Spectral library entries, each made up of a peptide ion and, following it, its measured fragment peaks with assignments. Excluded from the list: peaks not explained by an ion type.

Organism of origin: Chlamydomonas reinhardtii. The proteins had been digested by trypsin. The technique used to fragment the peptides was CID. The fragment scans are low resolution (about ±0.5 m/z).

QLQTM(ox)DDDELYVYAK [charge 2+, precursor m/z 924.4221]
381.26	37	y3+
480.36	25	y4+
643.47	28	y5+
739.95	15	y12++
756.55	14	y6+
794.85	18	y13-H2O++
803.88	14	y13++
885.57	19	y7+
915.51	100	precursor-H2O++
1000.53	19	y8+
1075.44	14	b9-NH3+
1115.56	18	y9+
1188.54	22	b10-NH3+
1230.61	48	y10+
1231.56	20	y10+ isotope
1351.59	23	b11-NH3+
1377.64	20	y11+
1449.67	16	b12-H2O+
1450.66	23	b12-NH3+
1467.70	12	b12+
1478.63	38	y12+
1479.61	23	y12+ isotope
Reliability: almost certain, 99%

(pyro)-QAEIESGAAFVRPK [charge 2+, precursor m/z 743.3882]
425.26	30	b4+
499.36	37	y4+
554.27	35	b5+
646.49	57	y5+
698.40	42	b7+
717.44	62	y6+
734.52	89	precursor-H2O++
845.48	58	y8+
932.54	100	y9+
933.50	42	y9+ isotope
1061.59	44	y10+
1242.60	40	b12+
Reliability: almost certain, 99%

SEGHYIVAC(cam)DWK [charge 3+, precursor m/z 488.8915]
344.23	50	b6++
393.99	34	b7++
608.26	30	y4+
624.91	76	y10++
679.15	100	y5+
687.23	24	b6+
Reliability: highly likely, 95%